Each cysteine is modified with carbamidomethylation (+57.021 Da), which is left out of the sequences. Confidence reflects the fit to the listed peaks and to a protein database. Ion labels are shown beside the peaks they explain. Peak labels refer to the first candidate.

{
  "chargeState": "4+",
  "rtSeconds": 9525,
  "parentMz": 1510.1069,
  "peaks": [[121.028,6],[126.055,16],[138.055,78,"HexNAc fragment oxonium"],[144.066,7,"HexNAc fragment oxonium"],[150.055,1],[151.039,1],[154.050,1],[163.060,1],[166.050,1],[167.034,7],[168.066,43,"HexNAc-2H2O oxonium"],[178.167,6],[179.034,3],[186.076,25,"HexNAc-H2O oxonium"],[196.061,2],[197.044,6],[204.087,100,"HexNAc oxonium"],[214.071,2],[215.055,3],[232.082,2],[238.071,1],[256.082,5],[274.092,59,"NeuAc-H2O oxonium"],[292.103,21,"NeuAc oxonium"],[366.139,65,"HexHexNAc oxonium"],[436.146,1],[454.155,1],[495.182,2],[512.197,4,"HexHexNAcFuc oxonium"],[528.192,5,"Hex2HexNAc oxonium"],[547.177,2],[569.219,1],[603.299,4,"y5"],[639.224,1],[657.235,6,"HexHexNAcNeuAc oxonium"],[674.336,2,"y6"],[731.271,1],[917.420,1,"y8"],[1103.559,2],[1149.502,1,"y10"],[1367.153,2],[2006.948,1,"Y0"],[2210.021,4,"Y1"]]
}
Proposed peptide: AVISMLNETMNEAPEETK, glycosylated (about 4029 Da of glycan, composition uncertain), taking the precursor as the M+1 isotope peak (0.90)
Observed mass: 6036.398 Da

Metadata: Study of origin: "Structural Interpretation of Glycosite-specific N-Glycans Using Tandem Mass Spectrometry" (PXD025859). The study develops StrucGP, an algorithm for interpreting site-specific N-glycan structures on intact glycopeptides from tandem mass spectra. Intact glycopeptides from mouse brain, Drosophila cells and a mixture of four standard glycoproteins were analysed, using different combinations of desalting and enrichment columns and exoglycosidase digestions (sialidase, fucosidase, hexosaminidase, galactosidase) to validate the structure assignments. Conditions of this sample: organism: Mus musculus; material: brain; treatment: untreated; extract: C18 desalting, MAX then HILIC glycopeptide enrichment. The sample was digested using trypsin. Which instrument and fragmentation? Orbitrap Fusion Lumos and HCD.